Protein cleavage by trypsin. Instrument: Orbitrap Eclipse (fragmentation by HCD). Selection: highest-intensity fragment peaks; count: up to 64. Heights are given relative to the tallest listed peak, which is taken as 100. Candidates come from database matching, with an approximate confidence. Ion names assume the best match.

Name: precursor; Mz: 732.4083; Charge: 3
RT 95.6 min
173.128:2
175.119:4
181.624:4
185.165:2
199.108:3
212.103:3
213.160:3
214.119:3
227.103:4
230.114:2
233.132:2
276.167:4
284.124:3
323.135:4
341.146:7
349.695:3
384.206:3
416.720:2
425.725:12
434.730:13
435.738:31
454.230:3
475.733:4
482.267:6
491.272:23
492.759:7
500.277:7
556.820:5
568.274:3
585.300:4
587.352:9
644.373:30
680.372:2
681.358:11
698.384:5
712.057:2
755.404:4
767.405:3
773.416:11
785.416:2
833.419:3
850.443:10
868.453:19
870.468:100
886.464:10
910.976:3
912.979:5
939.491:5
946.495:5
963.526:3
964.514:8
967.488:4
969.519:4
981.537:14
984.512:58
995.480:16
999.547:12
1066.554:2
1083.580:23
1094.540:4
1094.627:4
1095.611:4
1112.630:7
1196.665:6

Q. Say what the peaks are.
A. 175.119 = y1 | 185.165 = LV-CO internal | 199.108 = PT internal | 212.103 = b2-H2O | 213.160 = LV internal | 214.119 = VN internal | 227.103 = PE internal | 230.114 = b2 | 276.167 = y2 | 284.124 = PEG internal | 341.146 = b3-NH3 | 435.738 = y8²⁺ | 454.230 = b4-NH3 | 492.759 = y9²⁺ | 568.274 = b5-NH3 | 585.300 = b5 | 587.352 = y5 | 644.373 = y6 | 680.372 = b6-H2O | 681.358 = b6-NH3 | 698.384 = b6 | 755.404 = y7-H2O | 767.405 = b7-H2O | 773.416 = y7 | 785.416 = b7 | 868.453 = b8-H2O | 870.468 = y8 | 886.464 = b8 | 967.488 = y9-NH3 | 981.537 = b9-H2O | 984.512 = y9 | 999.547 = b9 | 1066.554 = y10-NH3 | 1083.580 = y10 | 1094.627 = b10-H2O | 1095.611 = b10-NH3 | 1112.630 = b10 | 1196.665 = y11

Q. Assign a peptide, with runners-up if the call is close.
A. QTQLNLSTLLVNPEGPTLTR (99%)

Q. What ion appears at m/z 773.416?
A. The peak at m/z 773.416 is assigned to y7, which represents the last 7 residues (EGPTLTR), charge 1+.

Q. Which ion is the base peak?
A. The identity of the m/z 870.468 peak is y8: the last 8 residues (PEGPTLTR), charge 1+.

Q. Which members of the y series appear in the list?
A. y1, y2, y5, y6, y7, y8, y9, y10 and y11.

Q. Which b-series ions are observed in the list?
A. b2, b5, b6, b7, b8, b9 and b10.